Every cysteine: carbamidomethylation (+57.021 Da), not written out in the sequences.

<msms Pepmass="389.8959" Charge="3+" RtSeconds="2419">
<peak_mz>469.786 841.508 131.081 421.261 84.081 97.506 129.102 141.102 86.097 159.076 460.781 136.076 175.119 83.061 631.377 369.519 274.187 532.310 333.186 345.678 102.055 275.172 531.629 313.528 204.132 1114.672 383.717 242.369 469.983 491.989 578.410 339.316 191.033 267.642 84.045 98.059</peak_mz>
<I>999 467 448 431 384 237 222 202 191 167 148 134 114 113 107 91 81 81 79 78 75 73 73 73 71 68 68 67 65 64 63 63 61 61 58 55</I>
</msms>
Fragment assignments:
84.045  E-H2O immonium
84.081  K-NH3 immonium
86.097  L/I immonium
102.055  E immonium
129.102  y1-H2O
131.081  a2
159.076  b2
204.132  y2
275.172  y3
313.528  y9^3
421.261  y8^2
460.781  y9-H2O^2
469.786  y9^2
532.310  y5
631.377  y6
841.508  y8
Peptide matches:
1) ASAPPLVKEAGK (0.99)
Modified residues: none | Mass error: -0.0 ppm | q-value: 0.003 | Neutral mass: 1166.666 Da | Peptide ends: one end was not made by the enzyme

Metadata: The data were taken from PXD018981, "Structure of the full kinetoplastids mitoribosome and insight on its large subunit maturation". Species listed for the study: Leishmania tarentolae and Trypanosoma cruzi cruzi. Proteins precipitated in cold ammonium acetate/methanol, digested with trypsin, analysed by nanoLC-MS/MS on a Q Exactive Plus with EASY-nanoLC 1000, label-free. Enzymatic digestion was performed using trypsin.